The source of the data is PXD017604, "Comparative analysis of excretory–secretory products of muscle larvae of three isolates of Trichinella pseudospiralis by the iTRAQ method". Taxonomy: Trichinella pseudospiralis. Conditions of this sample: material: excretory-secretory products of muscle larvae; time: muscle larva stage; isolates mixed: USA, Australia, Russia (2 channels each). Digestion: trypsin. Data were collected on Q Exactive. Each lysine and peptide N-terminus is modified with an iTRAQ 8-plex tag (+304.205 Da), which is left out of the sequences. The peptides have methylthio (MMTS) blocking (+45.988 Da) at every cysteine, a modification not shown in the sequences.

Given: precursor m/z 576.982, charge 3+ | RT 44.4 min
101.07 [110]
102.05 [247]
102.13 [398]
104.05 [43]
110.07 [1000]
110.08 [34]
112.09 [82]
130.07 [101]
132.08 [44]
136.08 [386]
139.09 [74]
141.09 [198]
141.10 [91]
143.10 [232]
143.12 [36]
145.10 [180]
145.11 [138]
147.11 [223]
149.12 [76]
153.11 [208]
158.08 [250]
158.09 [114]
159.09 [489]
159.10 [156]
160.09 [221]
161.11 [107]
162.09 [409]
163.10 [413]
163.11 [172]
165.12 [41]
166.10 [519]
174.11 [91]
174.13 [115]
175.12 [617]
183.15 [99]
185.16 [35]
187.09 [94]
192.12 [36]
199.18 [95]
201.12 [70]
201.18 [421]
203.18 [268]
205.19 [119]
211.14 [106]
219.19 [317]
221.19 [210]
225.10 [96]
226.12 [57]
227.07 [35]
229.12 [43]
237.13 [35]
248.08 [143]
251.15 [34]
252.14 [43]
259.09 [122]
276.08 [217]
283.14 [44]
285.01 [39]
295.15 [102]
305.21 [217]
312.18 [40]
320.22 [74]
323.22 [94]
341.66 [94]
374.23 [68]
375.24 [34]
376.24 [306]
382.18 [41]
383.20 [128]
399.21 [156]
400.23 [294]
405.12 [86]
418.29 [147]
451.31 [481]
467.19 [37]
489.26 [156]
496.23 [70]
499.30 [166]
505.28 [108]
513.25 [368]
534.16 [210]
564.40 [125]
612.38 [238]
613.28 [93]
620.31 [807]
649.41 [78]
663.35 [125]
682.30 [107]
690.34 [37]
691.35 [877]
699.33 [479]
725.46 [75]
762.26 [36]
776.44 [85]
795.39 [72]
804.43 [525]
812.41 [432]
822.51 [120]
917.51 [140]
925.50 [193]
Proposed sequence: AEDALLLWNSHR
Confidence: very high, 99%
Modifications: only the fixed ones
Formula: C70[13C]7H121N22[15N]O22
Calculated monoisotopic mass: 1727.9262 Da
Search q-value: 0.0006
Measured neutral mass: 1727.924 Da
Fragment matches: 102.05 is immonium E; 110.07 is immonium H; 112.09 is immonium R-NH3; 158.09 is y1-NH3+; 159.09 is immonium W; 175.12 is y1+; 295.15 is y2-NH3+; 305.21 is cleaved tag; 312.18 is y2+; 341.66 is y5-NH3++; 376.24 is b1+; 382.18 is y3-NH3+; 399.21 is y3+; 496.23 is y4-NH3+; 505.28 is b2+; 513.25 is y4+; 620.31 is b3+; 663.35 is a4+; 682.30 is y5-NH3+; 691.35 is b4+; 699.33 is y5+; 795.39 is y6-NH3+; 804.43 is b5+; 812.41 is y6+; 917.51 is b6+; 925.50 is y7+